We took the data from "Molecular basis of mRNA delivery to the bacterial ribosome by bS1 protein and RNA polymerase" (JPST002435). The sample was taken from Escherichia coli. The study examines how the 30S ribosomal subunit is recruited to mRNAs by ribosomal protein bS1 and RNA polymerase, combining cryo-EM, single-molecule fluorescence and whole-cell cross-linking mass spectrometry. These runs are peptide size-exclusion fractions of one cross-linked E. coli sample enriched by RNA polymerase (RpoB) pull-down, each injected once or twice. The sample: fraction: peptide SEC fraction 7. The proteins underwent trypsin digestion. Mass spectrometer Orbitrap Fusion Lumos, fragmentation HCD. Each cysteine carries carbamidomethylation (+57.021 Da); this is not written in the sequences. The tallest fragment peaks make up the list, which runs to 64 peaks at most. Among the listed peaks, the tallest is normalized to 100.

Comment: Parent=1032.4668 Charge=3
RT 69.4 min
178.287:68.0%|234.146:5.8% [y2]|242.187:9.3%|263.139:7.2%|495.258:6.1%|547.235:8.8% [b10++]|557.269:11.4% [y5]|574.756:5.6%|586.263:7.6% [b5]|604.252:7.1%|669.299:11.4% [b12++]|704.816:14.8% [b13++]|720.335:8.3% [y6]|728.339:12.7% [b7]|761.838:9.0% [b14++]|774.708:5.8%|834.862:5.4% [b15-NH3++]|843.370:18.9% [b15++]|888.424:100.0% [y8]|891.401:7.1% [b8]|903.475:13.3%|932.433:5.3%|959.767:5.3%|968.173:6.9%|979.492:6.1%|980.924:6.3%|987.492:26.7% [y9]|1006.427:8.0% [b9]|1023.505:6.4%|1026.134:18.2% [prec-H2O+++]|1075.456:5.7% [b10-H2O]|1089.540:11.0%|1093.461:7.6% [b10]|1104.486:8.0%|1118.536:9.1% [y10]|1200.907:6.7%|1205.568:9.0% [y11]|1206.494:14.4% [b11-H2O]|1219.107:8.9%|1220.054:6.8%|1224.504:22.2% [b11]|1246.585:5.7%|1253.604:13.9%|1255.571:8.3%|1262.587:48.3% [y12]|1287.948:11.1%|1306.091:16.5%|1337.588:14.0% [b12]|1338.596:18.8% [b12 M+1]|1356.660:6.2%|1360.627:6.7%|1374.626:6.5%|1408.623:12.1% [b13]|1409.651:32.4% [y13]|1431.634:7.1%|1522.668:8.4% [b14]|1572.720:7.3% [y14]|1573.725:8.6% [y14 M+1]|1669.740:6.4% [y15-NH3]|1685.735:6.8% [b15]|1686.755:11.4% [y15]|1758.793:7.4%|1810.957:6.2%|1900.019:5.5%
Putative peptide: AFEHTAAYDSMIANYFGSMVPAYHGESK with an M+1 precursor (0.90)
Modified residues: none | Molecular formula: C139H196N34O43S2 | Calculated mass: 3093.3637 Da | Organism: Escherichia coli